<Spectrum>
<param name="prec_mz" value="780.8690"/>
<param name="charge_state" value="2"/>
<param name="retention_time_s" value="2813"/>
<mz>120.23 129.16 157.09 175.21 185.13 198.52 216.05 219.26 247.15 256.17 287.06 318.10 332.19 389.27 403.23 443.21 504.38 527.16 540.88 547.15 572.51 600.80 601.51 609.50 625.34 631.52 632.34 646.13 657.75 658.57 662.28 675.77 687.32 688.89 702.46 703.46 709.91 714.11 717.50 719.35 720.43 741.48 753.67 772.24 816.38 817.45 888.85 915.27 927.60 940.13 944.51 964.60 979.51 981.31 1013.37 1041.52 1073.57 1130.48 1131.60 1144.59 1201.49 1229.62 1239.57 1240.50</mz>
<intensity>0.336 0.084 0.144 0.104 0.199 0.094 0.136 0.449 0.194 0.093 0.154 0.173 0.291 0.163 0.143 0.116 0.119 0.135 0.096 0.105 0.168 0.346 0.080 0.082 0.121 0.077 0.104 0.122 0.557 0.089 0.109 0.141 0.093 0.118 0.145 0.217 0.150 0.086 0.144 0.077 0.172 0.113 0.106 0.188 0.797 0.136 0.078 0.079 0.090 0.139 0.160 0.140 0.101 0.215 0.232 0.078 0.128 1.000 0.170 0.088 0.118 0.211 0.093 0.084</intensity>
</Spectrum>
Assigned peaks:
  120.23 imm(F)
  157.09 y1-H2O or a2
  175.21 y1
  185.13 b2
  332.19 b3
  403.23 a4
  547.15 y4
  662.28 y5
  688.89 y12^2
  719.35 y6
  816.38 y7
  817.45 y7 iso1
  944.51 y8
  1073.57 y9
  1130.48 y10
  1131.60 y10 iso1
  1229.62 y11
Call: IAFVGEQPGDQEDR
Est. probability: 0.99
Mods: none | Elemental formula: C66H101N19O25 | Theoretical neutral mass: 1559.7216 Da | Bond coverage: 10 of 13

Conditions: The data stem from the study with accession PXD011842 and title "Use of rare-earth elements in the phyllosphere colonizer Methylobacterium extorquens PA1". In terms of species, the sample is from Methylorubrum extorquens PA1. Recorded for this sample: strain: PA1; material: bacterial cells; setting: in planta (Arabidopsis thaliana phyllosphere). Digestion: trypsin. Instrument and fragmentation method: Orbitrap Fusion, HCD. Fragments were measured at unit resolution, so match them within 0.5 m/z.